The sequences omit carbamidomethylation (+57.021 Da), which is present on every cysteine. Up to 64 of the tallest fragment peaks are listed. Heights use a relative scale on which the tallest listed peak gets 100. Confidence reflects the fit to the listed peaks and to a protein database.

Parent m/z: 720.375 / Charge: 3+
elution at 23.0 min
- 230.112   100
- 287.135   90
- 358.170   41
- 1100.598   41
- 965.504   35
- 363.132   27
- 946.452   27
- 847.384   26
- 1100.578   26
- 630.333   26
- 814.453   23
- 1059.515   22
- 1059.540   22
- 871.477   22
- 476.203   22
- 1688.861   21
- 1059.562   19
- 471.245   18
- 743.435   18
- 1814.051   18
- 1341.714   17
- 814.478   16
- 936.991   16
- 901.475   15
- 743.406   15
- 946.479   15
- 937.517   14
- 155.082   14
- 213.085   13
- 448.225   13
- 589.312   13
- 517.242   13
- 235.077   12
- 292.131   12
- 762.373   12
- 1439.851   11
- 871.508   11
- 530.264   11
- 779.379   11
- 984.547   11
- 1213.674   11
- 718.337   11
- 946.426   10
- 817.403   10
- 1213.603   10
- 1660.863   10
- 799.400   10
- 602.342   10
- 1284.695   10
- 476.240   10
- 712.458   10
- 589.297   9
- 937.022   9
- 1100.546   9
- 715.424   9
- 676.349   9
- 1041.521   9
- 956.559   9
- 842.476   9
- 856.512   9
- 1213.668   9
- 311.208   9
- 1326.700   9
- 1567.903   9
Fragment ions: y2 +PN = 230.11, y3 +G = 287.14, y4 +A = 358.17, y5 +L = 471.25, y12 = 1100.58, y13 +L = 1213.67, b2 +M[+15.9949]S = 235.08, b3 +Q = 363.13, b5 +II = 589.30, b6 +E = 718.34, b7 +E = 847.38, b8 +V = 946.45, b9 +L = 1059.54, b11 +PG = 1213.60, b16 = 1688.86, b17^2+ +L = 901.48, b18^2+ +A = 936.99, b19^2+ +G = 965.50, y2-NH3 = 213.09, b9-H2O = 1041.52, b15-H2O^2+ = 779.38, a16 = 1660.86, PG internal = 155.08, PGHPAG internal = 517.24
What it could be:
* M[+15.9949]SQIIEEVLPGHPAGILAGPN | 99%
Calculated monoisotopic mass: 2158.1092 Da | Intensity explained: 52% | Bonds covered: 12 of 20 | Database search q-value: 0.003 | Measured neutral mass: 2158.103 Da | Residues whose order the peaks leave open: M1-S2, P10-G11, H12-I16, P20-N21

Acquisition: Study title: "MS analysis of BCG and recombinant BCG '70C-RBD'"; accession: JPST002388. Recorded for this sample: organism: Mycobacterium bovis BCG; medium: Sauton medium; extract: SDS-PAGE gel band, in-gel trypsin digest. Protease used: trypsin. Mass spectrometer: TripleTOF 5600.